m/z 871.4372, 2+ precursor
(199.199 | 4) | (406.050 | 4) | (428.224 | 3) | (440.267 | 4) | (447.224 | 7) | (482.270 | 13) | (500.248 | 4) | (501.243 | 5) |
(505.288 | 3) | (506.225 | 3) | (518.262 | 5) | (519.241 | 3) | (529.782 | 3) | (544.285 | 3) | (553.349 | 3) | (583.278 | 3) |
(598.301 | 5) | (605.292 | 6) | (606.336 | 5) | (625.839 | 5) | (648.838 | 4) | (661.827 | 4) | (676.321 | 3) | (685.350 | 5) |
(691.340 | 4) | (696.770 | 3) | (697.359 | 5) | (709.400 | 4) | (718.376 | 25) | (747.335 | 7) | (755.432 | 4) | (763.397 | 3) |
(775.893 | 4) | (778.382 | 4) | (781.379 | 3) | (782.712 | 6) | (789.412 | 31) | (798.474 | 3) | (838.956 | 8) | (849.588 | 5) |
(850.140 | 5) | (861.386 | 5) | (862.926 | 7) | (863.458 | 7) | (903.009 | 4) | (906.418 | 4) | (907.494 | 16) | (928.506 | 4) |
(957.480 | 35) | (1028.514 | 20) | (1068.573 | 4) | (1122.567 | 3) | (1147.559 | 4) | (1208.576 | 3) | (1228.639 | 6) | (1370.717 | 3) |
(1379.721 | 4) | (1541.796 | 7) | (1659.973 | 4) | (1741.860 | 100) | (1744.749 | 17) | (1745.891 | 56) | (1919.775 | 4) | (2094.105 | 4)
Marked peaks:
| m/z | ion |
|---|---|
| 907.494 | y8 |
| 763.397 | y12(2+) |
| 906.418 | b7 |
| 1147.559 | b9 +QL |
| 862.926 | precursor-NH3(2+) |
| 1741.860 | precursor |
Peptide call: ESFEQK[+86.0368]AQLDSFVK [15%] or ESFEQKAQLDSFVK[+86.0368] [10%] or something else [75%]
The fragments leave the site open.
Precursor neutral mass: 1740.860 Da

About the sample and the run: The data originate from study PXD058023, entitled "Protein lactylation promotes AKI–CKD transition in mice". The sample under study is from Mus musculus. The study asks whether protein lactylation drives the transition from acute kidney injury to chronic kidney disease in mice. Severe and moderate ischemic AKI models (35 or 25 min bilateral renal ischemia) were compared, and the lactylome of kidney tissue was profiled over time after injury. The sample: material: kidney. Digestion was done with trypsin. Analysis was carried out on timsTOF Pro. Multiply charged fragments may be listed at their singly charged m/z, since the data were charge-deconvoluted.